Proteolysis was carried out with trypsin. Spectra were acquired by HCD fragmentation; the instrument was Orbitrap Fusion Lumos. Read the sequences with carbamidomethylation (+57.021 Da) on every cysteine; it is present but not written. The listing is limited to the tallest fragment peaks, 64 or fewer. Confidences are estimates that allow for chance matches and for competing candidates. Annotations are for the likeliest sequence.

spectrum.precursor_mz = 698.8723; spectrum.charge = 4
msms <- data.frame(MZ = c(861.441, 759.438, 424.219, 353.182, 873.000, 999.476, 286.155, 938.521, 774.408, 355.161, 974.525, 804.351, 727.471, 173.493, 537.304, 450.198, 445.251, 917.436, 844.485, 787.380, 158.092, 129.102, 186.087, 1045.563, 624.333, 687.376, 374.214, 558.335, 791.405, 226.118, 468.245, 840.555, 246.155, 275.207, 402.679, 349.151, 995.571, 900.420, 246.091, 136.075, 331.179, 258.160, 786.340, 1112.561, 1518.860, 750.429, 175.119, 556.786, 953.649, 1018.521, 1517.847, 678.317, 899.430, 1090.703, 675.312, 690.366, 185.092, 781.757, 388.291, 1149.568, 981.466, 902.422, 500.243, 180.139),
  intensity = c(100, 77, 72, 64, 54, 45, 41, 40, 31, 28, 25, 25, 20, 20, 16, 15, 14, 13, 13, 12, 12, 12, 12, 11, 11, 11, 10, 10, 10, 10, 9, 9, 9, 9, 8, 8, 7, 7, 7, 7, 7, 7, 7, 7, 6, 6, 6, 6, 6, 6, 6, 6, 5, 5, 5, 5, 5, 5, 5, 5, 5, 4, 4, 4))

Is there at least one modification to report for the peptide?
No, none.

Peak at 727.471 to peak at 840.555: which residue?
Delta = 113.084; match: leucine or isoleucine (L/I) (residue mass 113.084).

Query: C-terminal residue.
Lysine, K.

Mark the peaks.
y1-H2O 129.102
immonium Y 136.075
a2 158.092
b2 186.087
internal-MGG 246.091
y2 275.207
b3 349.151
internal-PQE 355.161
y3 388.291
b4 450.198
internal-PQEI 468.245
b6 675.312
internal-PNSEHL 678.317
y6 727.471
y13-H2O^2 750.429
y13^2 759.438
y21^3 781.757
b7-H2O 786.340
b7 804.351
y7 840.555
y15^2 844.485
y16^2 873.000
b8-H2O 899.430
b8 917.436
y17^2 938.521
y9 1090.703

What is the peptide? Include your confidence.
1. NAYTPQEIMGGIPNSEHLLPELLKK (near certain)

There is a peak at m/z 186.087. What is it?
The ion observed at m/z 186.087 is b2. It represents the first 2 residues (NA), charge 1+.